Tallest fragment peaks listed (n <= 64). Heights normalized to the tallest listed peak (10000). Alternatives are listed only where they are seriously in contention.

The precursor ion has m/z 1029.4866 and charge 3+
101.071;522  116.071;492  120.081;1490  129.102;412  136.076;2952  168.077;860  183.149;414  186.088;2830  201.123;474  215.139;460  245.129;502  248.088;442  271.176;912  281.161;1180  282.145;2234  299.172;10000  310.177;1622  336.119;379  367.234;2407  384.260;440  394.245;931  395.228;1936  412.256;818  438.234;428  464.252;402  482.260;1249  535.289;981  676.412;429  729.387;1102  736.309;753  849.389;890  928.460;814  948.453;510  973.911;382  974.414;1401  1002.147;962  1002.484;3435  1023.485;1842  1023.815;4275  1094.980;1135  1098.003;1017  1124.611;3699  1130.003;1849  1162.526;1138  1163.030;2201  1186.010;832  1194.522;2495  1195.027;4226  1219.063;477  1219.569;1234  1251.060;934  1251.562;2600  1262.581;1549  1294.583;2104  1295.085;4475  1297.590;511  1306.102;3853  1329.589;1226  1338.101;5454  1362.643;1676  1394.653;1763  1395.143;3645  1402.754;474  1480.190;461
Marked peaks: 310.18 is y2, 973.91 is y15^2, 1130.00 is y18^2, 1194.52 is y19^2, 1251.06 is y20^2, 1294.58 is y21^2, 1338.10 is y22^2, 1394.65 is y23^2, 186.09 is b2, 299.17 is b3, 412.26 is b4, 129.10 is y1-H2O, 1098.00 is y18-CH4SO^2, 1162.53 is y19-CH4SO^2, 1186.01 is y19-NH3^2, 1219.06 is y20-CH4SO^2, 1262.58 is y21-CH4SO^2, 1306.10 is y22-CH4SO^2, 1329.59 is y22-NH3^2, 1362.64 is y23-CH4SO^2, 168.08 is b2-H2O, 281.16 is b3-H2O, 282.15 is b3-NH3, 394.25 is b4-H2O, 395.23 is b4-NH3, 482.26 is b5-NH3, 101.07 is a1, 271.18 is a3, 384.26 is a4, 1023.49 is precursor-H2O^3, 1023.82 is precursor-NH3^3, 201.12 is int. IS, 136.08 is Imm-Y, 1163.03 is y19-CH4SO^2 isotope, 1195.03 is y19^2 isotope, 1219.57 is y20-CH4SO^2 isotope, 1251.56 is y20^2 isotope, 1295.09 is y21^2 isotope, 1395.14 is y23^2 isotope
Putative IDs:
1. QGLISSIEAQLSELRSEM[Oxidation]EC[Carbamidomethyl]QNQEYK (high)
PTMs: oxidation on M18 and carbamidomethylation on C20
Formula: C127H208N36O49S2
Precursor error: +1.5 ppm
Taxon: Homo sapiens
Precursor neutral mass: 3085.438 Da
Residues whose order the peaks leave open: Q1-G2, A9-L11, S12-E24, Y25-K26

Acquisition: Sample from Homo sapiens. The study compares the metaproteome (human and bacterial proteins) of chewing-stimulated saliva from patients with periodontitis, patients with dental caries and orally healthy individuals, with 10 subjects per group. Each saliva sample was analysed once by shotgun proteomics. The spectra were recorded with HCD fragmentation.